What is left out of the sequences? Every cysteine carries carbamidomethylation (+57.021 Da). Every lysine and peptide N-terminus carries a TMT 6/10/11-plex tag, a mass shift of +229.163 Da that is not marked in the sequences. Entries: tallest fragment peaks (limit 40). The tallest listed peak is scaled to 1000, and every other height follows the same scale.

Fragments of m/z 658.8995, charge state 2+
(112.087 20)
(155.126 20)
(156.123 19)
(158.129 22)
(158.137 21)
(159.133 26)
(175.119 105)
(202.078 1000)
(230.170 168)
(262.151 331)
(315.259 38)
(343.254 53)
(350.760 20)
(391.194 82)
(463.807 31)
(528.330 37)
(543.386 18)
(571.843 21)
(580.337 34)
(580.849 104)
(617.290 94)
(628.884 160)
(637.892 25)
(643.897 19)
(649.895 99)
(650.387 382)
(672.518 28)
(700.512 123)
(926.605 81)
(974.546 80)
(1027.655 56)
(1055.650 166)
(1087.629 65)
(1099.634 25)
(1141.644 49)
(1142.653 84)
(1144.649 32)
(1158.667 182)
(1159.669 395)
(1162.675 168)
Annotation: 112.09 imm. R-NH3, 175.12 y1, 230.17 intact tag, 262.15 y2, 315.26 a1, 343.25 b1, 391.19 y3, 463.81 b4^2, 528.33 b5^2, 571.84 b6^2, 617.29 y5, 649.90 parent-H2O^2, 650.39 parent-NH3^2, 672.52 a2, 700.51 b2, 926.61 b4, 974.55 y6, 1027.66 a5, 1055.65 b5
First choice: IKPEESR
Confidence in the match: highly likely
Mods: only the fixed ones; Molecular formula: C52[13C]8H103N13[15N]2O17; Error: -1.6 ppm; Precursor neutral mass: 1315.784 Da; Peptide ends: one end was not made by the enzyme

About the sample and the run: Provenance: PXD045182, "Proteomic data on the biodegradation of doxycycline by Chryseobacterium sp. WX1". Species sampled: Chryseobacterium sp. P567. Sample details: strain: WX1; material: cells; time: 24 h; medium: doxycycline degradation medium. The digestion used trypsin. Acquired on Orbitrap Exploris 480 with HCD.